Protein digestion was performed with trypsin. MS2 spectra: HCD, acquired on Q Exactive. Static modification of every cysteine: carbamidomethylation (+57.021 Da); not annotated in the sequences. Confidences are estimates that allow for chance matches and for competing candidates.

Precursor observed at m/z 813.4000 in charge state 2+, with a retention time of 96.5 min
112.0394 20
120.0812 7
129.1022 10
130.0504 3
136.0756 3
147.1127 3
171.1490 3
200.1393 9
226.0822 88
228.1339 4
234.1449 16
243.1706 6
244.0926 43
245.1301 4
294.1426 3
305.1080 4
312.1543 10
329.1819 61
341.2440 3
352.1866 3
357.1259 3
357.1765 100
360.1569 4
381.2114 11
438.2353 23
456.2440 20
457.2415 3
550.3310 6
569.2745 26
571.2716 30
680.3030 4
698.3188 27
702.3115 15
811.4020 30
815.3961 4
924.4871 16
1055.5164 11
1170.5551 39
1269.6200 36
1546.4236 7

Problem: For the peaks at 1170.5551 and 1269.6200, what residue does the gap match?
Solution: Taking the difference yields 99.0649, in agreement with valine (V), residue mass 99.0684.

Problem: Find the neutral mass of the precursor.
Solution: The m/z less the proton mass (1.00728), all multiplied by 2, is 1624.785 Da.

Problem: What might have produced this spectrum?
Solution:
1) (ac)-SNIVDMLIEMGFSK [high, 99%]

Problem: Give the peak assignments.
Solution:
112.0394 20 unassigned
120.0812 7 imm. F
129.1022 10 y1-H2O
130.0504 3 b1
136.0756 3 unassigned
147.1127 3 y1
171.1490 3 unassigned
200.1393 9 internal-NI-CO
226.0822 88 b2-H2O
228.1339 4 internal-NI
234.1449 16 y2
243.1706 6 unassigned
244.0926 43 b2
245.1301 4 internal-ML
294.1426 3 unassigned
305.1080 4 unassigned
312.1543 10 unassigned
329.1819 61 a3
341.2440 3 unassigned
352.1866 3 unassigned
357.1259 3 unassigned
357.1765 100 b3
360.1569 4 internal-DML
381.2114 11 y3
438.2353 23 y4
456.2440 20 b4
457.2415 3 unassigned
550.3310 6 unassigned
569.2745 26 y5
571.2716 30 b5
680.3030 4 y6-H2O
698.3188 27 y6
702.3115 15 b6
811.4020 30 y7
815.3961 4 b7
924.4871 16 y8
1055.5164 11 y9
1170.5551 39 y10
1269.6200 36 y11
1546.4236 7 unassigned